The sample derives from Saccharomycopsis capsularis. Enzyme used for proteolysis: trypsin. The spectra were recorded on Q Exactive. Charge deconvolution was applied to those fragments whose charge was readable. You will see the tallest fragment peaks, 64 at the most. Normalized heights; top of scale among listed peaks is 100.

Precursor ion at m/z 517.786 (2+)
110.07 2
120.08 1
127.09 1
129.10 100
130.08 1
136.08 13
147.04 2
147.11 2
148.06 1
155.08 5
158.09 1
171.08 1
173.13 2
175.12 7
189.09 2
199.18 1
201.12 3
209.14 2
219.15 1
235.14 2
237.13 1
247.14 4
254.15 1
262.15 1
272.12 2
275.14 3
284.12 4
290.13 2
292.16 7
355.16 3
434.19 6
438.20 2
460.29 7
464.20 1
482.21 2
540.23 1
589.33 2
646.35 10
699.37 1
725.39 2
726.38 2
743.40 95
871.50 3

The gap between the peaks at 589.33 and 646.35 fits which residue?
It works out to 57.02, which fits glycine (G) (residue mass 57.02).

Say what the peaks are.
127.09: internal PG-CO; 136.08: Imm-Y; 155.08: internal PG; 158.09: y1-NH3; 175.12: y1; 275.14: b2-NH3; 284.12: internal PGE; 292.16: b2; 355.16: internal PGEA; 460.29: y4; 589.33: y5; 646.35: y6; 725.39: y7-H2O; 726.38: y7-NH3; 743.40: y7; 871.50: y8

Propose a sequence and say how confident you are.
1) YKPGEATLR 0.99

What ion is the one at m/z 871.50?
m/z 871.50, ion y8, the last 8 residues (KPGEATLR), charge 1+.

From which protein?
glutamine--tRNA ligase (DASC09_044010, A0AAV5QQR1, Saccharomycopsis crataegensis), residues 393 to 401.